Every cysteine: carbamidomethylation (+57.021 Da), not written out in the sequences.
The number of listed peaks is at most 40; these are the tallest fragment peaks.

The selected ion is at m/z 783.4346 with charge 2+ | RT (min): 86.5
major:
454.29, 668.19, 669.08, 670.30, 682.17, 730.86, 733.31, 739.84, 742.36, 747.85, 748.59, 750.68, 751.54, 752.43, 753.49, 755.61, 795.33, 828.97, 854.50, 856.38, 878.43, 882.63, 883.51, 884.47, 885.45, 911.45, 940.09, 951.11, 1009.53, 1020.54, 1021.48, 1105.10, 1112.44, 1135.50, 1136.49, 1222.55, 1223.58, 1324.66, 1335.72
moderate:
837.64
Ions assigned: 454.29 = y4, 670.30 = y6, 884.47 = y8, 1020.54 = y9, 1135.50 = y10, 1222.55 = y11, 1335.72 = y12, 668.19 = y12²⁺, 733.31 = y13²⁺, 682.17 = b6, 795.33 = b7, 1112.44 = b10, 1324.66 = b12, 878.43 = b8-H2O, 885.45 = y8 iso1, 1021.48 = y9 iso1, 1136.49 = y10 iso1, 1223.58 = y11 iso1
Best hit: TEISDK[Label:13C(6)15N(2)]ITSELVSK[Label:13C(6)15N(2)] [99%]
Formula: C54[13C]12H116N12[15N]4O26; Calculated monoisotopic mass: 1564.8531 Da; Cleavages seen: 10 of 13; Protein: Cytoskeleton-associated protein 5 (CKAP5, Q14008); Observed mass: 1564.855 Da; Stretches of unproven order: S9-E10, L11-V12, S13-K14

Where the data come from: The sample was sourced from Homo sapiens. Sample details: strain: RPE-1; material: cell lysate; extract: GFP nanotrap immunoprecipitation; silac channels: GFP (light), GFP-SNX3 (medium), GFP-SNX12 (heavy). Digestion protease: trypsin. Fragmentation by CID; spectra measured on LTQ Orbitrap Velos. The fragment scans are low resolution (about ±0.5 m/z).